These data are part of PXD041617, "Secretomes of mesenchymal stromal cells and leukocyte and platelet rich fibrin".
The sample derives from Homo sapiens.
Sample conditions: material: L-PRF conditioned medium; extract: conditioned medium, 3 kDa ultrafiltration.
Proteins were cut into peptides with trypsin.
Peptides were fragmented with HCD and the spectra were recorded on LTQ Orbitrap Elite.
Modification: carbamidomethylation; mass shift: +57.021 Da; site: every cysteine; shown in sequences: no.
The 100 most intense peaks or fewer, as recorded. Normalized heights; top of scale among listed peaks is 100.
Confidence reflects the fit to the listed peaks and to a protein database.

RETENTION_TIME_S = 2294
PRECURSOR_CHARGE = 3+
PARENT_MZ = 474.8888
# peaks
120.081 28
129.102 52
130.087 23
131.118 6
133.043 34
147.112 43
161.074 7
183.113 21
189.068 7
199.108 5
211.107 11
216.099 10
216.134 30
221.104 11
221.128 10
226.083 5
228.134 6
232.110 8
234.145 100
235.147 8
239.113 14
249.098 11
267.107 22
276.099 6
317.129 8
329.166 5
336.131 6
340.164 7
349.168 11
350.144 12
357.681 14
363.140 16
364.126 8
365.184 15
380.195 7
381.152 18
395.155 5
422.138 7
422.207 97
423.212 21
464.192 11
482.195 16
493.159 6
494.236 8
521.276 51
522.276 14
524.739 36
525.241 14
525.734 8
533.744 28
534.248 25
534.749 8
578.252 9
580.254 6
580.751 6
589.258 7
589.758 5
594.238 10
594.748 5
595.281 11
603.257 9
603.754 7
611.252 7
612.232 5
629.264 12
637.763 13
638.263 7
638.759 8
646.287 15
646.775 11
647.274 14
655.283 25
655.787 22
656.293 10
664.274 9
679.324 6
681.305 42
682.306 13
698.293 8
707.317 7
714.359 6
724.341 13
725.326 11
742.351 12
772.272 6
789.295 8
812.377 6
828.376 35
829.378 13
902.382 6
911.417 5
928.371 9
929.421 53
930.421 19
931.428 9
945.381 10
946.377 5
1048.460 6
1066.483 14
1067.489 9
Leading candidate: LNEHTFCVGMSK
Conf.: almost certain
PTMs: only the fixed ones
Formula: C60H95N17O19S2
Monoisotopic mass: 1421.6432 Da
Mass error: +1.0 ppm
Explained intensity: 78%
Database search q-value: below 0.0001
Protein: Haptoglobin-related protein (HPR, P00739)
Protein's organism: Homo sapiens
Peptide ends: one end was not made by the enzyme
Order not fixed by the main ion series: none
Annotated peaks:
120.081  Imm-F
129.102  y1-H2O
130.087  y1-NH3
133.043  Imm-C(cam)
147.112  y1
161.074  int. GM-CO
189.068  int. GM
211.107  b2-NH3
216.134  y2-H2O
221.104  int. HT-H2O
228.134  b2
234.145  y2
235.147  y2 isotope
239.113  int. HT
249.098  int. EH-H2O
267.107  int. EH
276.099  int. GMS
317.129  int. CVG
363.140  int. NEH-H2O
365.184  y3
381.152  int. NEH
422.207  y4
423.212  y4 isotope
482.195  int. NEHT
494.236  b4
521.276  y5
522.276  y5 isotope
524.739  y9-H2O++
525.241  y9-H2O++ isotope
533.744  y9++
534.248  y9++ isotope
534.749  y9++ 2nd isotope
578.252  b5-NH3
589.258  y10-H2O++
589.758  y10-H2O++ isotope
595.281  b5
646.287  y11-H2O++
646.775  y11-NH3++
647.274  y11-NH3++ isotope
655.283  y11++
655.787  y11++ isotope
656.293  y11++ 2nd isotope
664.274  y6-NH3
681.305  y6
682.306  y6 isotope
714.359  a6
724.341  b6-H2O
725.326  b6-NH3
742.351  b6
828.376  y7
829.378  y7 isotope
902.382  b7
911.417  y8-H2O
929.421  y8
930.421  y8 isotope
931.428  y8 2nd isotope
1048.460  y9-H2O
1066.483  y9
1067.489  y9 isotope